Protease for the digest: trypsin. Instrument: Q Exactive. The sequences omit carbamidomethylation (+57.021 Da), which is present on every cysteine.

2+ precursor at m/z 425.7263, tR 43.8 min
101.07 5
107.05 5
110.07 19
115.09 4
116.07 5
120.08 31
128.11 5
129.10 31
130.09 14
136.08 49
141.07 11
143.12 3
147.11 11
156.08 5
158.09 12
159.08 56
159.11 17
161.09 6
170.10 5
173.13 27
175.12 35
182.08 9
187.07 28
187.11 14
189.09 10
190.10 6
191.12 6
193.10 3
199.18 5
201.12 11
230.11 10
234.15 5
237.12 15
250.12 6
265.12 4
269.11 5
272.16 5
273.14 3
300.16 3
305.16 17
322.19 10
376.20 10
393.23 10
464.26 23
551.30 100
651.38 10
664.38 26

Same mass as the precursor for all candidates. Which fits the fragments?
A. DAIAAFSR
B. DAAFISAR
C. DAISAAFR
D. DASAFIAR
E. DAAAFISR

C
Matched fragment ions of the b and y series: 5 for A, 3 for B, 8 for C, 3 for D and 3 for E.

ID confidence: 0.99
Fragment ions: 175.12 (y1 +R), 322.19 (y2 +F), 393.23 (y3 +A), 464.26 (y4 +A), 551.30 (y5 +S), 664.38 (y6 +I), 187.07 (b2 +DA), 300.16 (b3 +I), 158.09 (y1-NH3), 305.16 (y2-NH3), 376.20 (y3-NH3), 159.08 (a2), 272.16 (a3), 173.13 (internal IS-CO), 201.12 (internal IS), 230.11 (internal SAA), 120.08 (imm F)